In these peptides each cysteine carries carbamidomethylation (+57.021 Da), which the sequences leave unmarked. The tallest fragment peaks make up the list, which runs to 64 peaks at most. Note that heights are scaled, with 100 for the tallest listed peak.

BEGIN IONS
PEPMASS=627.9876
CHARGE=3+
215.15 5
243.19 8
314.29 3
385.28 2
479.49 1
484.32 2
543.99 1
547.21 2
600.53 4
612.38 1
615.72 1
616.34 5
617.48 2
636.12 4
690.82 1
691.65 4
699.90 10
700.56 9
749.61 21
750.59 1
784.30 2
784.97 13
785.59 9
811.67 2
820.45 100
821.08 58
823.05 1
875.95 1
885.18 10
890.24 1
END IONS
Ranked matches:
1) LEAAVQAIETVDHCLGR	very high, 99%
Monoisotopic mass: 1880.9414 Da; Precursor mass error: -0.3 ppm; Intensity explained: 63%; Bond coverage: 7 of 16; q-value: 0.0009
Annotation:
b2+	243.19
b3+	314.29
b4+	385.28
b5+	484.32
y10++	600.53
b6+	612.38
y11++	636.12
y12++	699.90
y13++	749.61
y14++	784.97
y15-H2O++	811.67
y15++	820.45
y16++	885.18

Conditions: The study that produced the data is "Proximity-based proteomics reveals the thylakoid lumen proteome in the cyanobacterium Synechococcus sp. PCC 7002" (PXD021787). Species in the dataset: Synechococcus sp. and Picosynechococcus sp. PCC 7002. APEX2 proximity labelling was used to map the thylakoid lumen proteome of the cyanobacterium Synechococcus sp. PCC 7002. Biotinylated proteins from cells expressing lumen-targeted PsbU-APEX2 were compared with those from cells expressing cytoplasmic GFP-APEX2 (two independent samples each) by label-free proteomics. Conditions of this sample: strain: PCC 7002; material: cells; medium: A+ medium, 37 °C, continuous light; treatment: biotin-phenol 2.5 mM 30 min then H2O2 10 mM 1 min (APEX2 labelling); extract: streptavidin enrichment of biotinylated proteins, on-bead trypsin digest. Cleaved with trypsin. The mass spectrometer used for acquisition was Q Exactive HF-X. MS2 resolution: low (0.5 m/z tolerance).